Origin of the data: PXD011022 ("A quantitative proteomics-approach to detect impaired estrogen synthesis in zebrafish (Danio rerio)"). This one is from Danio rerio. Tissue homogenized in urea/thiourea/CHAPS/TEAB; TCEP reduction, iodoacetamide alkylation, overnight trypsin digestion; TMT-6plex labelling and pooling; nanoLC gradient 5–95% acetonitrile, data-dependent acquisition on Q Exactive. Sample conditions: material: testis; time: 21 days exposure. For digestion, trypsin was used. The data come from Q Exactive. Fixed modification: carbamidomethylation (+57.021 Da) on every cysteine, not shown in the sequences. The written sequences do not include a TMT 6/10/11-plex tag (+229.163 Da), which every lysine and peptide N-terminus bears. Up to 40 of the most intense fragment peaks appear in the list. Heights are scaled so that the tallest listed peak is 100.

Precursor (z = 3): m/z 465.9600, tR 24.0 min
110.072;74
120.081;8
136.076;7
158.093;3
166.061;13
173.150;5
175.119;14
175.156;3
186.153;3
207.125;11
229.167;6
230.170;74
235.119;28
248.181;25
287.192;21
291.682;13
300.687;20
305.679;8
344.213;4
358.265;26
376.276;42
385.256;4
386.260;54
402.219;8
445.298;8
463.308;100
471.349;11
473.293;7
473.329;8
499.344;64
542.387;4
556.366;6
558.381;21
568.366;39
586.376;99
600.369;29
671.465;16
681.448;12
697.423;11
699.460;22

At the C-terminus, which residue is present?
Lysine, symbol K.

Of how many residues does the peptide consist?
Residue count: 9.

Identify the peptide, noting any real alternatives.
GVLSLPHSK [confident, 99%]

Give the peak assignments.
110.072,imm(H)
207.125,int(PH-CO)
230.170,whole tag
235.119,int(PH)
287.192,b(1)+
291.682,y(3)-H2O++
300.687,y(3)++
358.265,a(2)+
376.276,y(1)+
386.260,b(2)+
445.298,y(2)-H2O+
463.308,y(2)+
471.349,a(3)+
499.344,b(3)+
558.381,a(4)+
568.366,b(4)-H2O+
586.376,b(4)+
600.369,y(3)+
671.465,a(5)+
681.448,b(5)-H2O+
697.423,y(4)+
699.460,b(5)+

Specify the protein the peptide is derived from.
Zgc:123103 (zgc:123103, Q3B7G2), residues 36 to 44; it is shared, with other genes numbering 1.

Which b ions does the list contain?
b1, b2, b3, b4 and b5.

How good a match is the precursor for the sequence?
Theoretical m/z 465.9623; mass error -5.0 ppm.

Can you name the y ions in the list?
y1, y2, y3 and y4.